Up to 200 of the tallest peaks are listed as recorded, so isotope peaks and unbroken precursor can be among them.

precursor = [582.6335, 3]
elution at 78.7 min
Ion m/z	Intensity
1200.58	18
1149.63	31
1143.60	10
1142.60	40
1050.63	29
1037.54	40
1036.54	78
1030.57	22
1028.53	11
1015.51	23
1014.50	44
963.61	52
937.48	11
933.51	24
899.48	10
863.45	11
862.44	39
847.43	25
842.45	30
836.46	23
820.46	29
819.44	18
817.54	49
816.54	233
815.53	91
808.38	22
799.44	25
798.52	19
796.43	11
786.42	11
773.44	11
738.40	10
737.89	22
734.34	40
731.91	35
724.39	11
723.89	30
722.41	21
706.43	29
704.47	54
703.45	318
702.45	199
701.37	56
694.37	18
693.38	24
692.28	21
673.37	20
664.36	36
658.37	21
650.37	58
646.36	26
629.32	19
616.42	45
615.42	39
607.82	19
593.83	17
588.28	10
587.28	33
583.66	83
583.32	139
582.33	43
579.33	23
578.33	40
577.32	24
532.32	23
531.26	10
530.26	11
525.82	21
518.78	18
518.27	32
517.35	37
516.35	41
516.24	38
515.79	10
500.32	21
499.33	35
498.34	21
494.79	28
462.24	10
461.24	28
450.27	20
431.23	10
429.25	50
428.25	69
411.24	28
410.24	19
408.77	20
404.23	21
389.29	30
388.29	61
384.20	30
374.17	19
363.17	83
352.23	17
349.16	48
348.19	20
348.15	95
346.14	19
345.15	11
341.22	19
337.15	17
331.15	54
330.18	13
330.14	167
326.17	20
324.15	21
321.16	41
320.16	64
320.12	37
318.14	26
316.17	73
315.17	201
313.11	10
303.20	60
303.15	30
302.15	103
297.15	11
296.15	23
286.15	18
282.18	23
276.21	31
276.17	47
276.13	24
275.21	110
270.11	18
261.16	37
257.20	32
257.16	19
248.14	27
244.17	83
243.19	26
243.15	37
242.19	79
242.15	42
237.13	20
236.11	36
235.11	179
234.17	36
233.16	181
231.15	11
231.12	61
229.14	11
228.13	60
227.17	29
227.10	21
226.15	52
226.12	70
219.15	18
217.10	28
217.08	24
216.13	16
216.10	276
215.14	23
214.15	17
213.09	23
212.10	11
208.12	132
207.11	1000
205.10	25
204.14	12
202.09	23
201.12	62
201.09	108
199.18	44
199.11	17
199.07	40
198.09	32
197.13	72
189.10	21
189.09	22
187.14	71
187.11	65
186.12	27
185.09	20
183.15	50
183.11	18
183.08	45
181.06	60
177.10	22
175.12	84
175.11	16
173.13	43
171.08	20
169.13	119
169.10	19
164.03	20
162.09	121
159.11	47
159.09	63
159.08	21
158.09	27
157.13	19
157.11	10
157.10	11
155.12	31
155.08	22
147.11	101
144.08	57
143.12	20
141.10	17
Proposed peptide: SFSQFISENKGAFKGV
How sure: 0.98
Alternatives: none
PTMs: none
Chemical formula: C80H120N20O24
Share of listed intensity explained: 21%
Cleavages seen: 10 of 15
Order not fixed by the main ion series: S1-F2, S3-F5, S7-E8, G15-V16
Fragment ions: 175.11 y2; 303.20 y3; 450.27 y4; 261.16 y5²⁺; 578.33 y6; 706.43 y7; 820.46 y8; 1036.54 y10; 1149.63 y11; 235.11 b2; 157.10 y2-H2O; 207.11 a2; 257.16 internal-KGA; 276.13 internal-GAF; 330.18 internal-FIS-H2O; 345.15 internal-FSQ-H2O; 348.19 internal-FIS; 363.17 internal-FSQ; 404.23 internal-KGAF; 208.12 a2 iso1; 236.11 b2 iso1; 579.33 y6 iso1; 1037.54 y10 iso1

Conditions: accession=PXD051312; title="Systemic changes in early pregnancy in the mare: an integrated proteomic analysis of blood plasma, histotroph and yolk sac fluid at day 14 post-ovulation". The analysed material came from Equus caballus. The study examines systemic proteome changes in early equine pregnancy by comparing blood plasma from pregnant and non-pregnant Thoroughbred mares at day 14 after ovulation. Plasma results were aligned with proteomes of uterine fluid (histotroph) and conceptus yolk sac fluid from 14-day pregnant mares. Digestion enzyme: trypsin. The spectra were recorded with HCD fragmentation.